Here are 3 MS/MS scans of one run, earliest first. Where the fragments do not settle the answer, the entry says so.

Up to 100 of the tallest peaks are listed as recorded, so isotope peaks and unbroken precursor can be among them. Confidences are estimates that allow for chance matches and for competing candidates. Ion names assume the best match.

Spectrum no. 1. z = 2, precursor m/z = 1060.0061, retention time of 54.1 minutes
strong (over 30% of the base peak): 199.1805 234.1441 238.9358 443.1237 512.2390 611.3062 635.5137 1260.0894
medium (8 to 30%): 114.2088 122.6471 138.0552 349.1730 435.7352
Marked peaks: 234.1441 -> y2, 349.1730 -> y3, 512.2390 -> y4, 611.3062 -> y5, 199.1805 -> a2
Peptide: IIGEATDNNAQAYFVYDSK
Confidence: possible, 60%

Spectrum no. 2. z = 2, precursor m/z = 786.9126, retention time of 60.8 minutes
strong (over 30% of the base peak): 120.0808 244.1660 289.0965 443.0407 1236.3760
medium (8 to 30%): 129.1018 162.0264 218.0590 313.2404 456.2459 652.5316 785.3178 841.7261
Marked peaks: 244.1660 -> y2, 456.2459 -> y4, 218.0590 -> b2, 289.0965 -> b3, 129.1018 -> y1-H2O, 120.0808 -> imm F
Peptide: C[Carbamidomethyl]GALFGEAVVIPDPK
Confidence: probable, 90%
Modifications: carbamidomethylation on C1
Calculated monoisotopic mass: 1571.8018 Da
Precursor error: +5.6 ppm

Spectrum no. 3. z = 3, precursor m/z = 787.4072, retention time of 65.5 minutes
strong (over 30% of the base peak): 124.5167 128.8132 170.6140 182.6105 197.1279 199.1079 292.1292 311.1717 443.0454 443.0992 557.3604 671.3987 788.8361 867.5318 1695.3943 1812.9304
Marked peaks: 557.3604 -> y5, 671.3987 -> y6, 867.5318 -> y8, 311.1717 -> int(PVN)
Peptide: MDYQVMQQNELLPVNPTVIK
Confidence: possible, 60%

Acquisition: Protease: trypsin. Acquired on Q Exactive.